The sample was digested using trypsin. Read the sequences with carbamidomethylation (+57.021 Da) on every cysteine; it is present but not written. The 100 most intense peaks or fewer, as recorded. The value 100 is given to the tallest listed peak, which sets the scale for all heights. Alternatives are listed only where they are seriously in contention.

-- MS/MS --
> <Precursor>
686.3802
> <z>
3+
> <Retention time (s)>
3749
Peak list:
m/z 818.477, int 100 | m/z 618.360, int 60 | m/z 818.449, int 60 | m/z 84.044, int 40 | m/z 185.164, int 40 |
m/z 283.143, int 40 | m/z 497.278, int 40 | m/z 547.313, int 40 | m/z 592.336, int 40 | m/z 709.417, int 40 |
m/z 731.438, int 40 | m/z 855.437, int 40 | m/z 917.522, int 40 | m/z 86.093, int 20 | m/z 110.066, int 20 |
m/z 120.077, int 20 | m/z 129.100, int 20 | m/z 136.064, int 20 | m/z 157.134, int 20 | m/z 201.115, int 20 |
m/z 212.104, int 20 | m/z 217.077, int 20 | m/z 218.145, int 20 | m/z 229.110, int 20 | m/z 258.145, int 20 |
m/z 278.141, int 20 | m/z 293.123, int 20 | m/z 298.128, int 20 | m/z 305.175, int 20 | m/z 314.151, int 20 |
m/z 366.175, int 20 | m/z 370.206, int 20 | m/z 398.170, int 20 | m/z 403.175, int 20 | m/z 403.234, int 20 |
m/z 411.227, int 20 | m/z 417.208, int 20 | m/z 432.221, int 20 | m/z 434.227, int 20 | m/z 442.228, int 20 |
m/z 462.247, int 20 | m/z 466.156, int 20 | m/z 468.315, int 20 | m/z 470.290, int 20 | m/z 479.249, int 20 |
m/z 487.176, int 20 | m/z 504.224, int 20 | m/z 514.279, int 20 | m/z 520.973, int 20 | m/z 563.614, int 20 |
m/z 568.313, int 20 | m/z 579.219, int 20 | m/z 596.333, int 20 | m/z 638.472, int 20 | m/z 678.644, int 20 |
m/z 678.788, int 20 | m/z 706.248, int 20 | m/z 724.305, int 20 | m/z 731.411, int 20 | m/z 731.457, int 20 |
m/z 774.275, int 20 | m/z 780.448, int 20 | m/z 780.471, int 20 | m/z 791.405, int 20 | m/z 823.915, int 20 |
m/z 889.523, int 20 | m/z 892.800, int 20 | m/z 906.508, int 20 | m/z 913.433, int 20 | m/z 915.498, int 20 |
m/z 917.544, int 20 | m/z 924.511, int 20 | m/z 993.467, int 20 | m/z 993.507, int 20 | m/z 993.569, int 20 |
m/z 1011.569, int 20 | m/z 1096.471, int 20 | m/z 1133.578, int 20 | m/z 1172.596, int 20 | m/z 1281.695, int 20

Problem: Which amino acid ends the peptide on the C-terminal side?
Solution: That is lysine (K).

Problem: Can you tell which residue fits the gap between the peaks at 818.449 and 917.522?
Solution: The distance between the peaks is 99.073, which fits the residue mass of valine (V), 99.068.

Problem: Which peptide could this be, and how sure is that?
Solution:
#1 NPAITLVASGSEVSLALESAK (almost certain, 99%)

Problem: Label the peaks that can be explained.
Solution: y_6 (618.360), y_8 (818.449), imm. E-18 (84.044), b_3 (283.143), b_5 (497.278), y_5 (547.313), b_6-18 (592.336), b_7 (709.417), y_7 (731.438), y_9 (917.522), b_2 (212.104), VAS internal (258.145), y_4-17 (417.208), y_4 (434.227), b_8 (780.471), b_10-18 (906.508), b_10 (924.511), b_11 (1011.569), y_12-18 (1172.596)

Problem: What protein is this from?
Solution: Transketolase (tkt, A0AAE7TS84, Helicobacter pylori), residues 531 to 551.